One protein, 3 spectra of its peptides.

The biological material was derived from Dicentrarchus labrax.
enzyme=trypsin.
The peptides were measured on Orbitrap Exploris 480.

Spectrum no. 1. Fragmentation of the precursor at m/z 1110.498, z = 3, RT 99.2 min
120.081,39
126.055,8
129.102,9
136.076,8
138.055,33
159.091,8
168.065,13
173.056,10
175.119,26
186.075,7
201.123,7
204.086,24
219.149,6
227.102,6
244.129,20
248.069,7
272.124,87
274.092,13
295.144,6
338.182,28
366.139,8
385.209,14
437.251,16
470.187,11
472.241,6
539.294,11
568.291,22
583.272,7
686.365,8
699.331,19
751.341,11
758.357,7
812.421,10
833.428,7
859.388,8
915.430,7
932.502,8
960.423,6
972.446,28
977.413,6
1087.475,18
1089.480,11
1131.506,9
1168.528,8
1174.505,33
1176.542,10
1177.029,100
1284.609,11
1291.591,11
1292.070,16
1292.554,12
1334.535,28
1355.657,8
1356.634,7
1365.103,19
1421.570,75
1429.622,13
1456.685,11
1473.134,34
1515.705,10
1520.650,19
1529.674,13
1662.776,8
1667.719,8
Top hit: DGVLSEFNDPGRVEFFVSC[+57.0215]SDC[+57.0215]LMMVYR
Match confidence: confident
Fragment annotation: 120.081 -> imm. F, 136.076 -> imm. Y, 173.056 -> b2, 175.119 -> y1, 201.123 -> int LS, 244.129 -> a3, 248.069 -> int SC[+57.0215], 272.124 -> b3, 295.144 -> int FF, 338.182 -> y2, 385.209 -> b4, 437.251 -> y3, 472.241 -> b5, 539.294 -> int PGRVE, 568.291 -> y4, 583.272 -> b6-H2O, 686.365 -> int PGRVEF, 699.331 -> y5, 758.357 -> b14^2, 812.421 -> y6, 972.446 -> y7, 977.413 -> b9, 1087.475 -> y8, 1168.528 -> y19-NH3^2, 1174.505 -> y9, 1177.029 -> y19^2, 1334.535 -> y10, 1365.103 -> y22^2, 1421.570 -> y11, 1429.622 -> y23^2, 1473.134 -> y24^2, 1515.705 -> b14, 1520.650 -> y12, 1529.674 -> y25^2, 1662.776 -> b15, 1667.719 -> y13

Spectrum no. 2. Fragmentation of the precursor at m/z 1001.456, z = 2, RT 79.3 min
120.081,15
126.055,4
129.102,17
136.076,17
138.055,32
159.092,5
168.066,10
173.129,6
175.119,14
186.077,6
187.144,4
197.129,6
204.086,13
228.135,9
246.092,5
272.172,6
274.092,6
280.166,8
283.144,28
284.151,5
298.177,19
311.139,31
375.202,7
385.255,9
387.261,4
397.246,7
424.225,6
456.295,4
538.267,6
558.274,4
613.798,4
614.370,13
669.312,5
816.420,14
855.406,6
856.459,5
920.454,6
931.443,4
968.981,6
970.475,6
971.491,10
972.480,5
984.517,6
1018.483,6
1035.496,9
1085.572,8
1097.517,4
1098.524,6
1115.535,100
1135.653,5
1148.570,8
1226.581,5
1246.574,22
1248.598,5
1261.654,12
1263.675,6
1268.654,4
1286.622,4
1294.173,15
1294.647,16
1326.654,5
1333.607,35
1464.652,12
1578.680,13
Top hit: YFINMSMPSDSDSAAPLR
Match confidence: confident
Fragment annotation: 120.081 -> imm. F, 136.076 -> imm. Y, 175.119 -> y1, 228.135 -> int IN, 246.092 -> int NM, 283.144 -> a2, 311.139 -> b2, 375.202 -> int FIN, 385.255 -> y3, 424.225 -> b3, 456.295 -> y4, 538.267 -> b4, 558.274 -> y11^2, 614.370 -> y6, 669.312 -> b5, 816.420 -> y8, 931.443 -> y9, 1018.483 -> y10, 1097.517 -> y11-H2O, 1098.524 -> y11-NH3, 1115.535 -> y11, 1246.574 -> y12, 1333.607 -> y13, 1464.652 -> y14, 1578.680 -> y15

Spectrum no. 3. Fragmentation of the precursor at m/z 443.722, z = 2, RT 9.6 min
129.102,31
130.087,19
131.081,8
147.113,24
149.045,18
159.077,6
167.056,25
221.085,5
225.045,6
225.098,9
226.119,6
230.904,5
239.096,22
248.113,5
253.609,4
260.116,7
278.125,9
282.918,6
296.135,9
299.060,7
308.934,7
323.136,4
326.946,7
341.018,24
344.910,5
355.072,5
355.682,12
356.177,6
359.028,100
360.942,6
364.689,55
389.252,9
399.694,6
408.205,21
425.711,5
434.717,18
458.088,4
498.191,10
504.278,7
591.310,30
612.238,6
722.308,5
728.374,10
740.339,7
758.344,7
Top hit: ASHSDNKK
Match confidence: confident
Fragment annotation: 129.102 -> y1-H2O, 130.087 -> y1-NH3, 131.081 -> a2, 147.113 -> y1, 159.077 -> b2, 225.098 -> int SH, 278.125 -> b3-H2O, 296.135 -> b3, 355.682 -> y6-H2O^2, 356.177 -> y6-NH3^2, 364.689 -> y6^2, 389.252 -> y3, 399.694 -> y7-NH3^2, 408.205 -> y7^2, 434.717 -> precursor-H2O^2, 498.191 -> b5, 504.278 -> y4, 591.310 -> y5, 612.238 -> b6, 728.374 -> y6, 740.339 -> b7

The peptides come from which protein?
Saxitoxin and tetrodotoxin-binding protein 1 (A0A8C4IPC3).

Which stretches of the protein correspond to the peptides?
YFINMSMPSDSDSAAPLR (89-106), DGVLSEFNDPGRVEFFVSCSDCLMMVYR (114-141), ASHSDNKK (165-172).

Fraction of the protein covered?
54 of 212 residues; coverage 25%.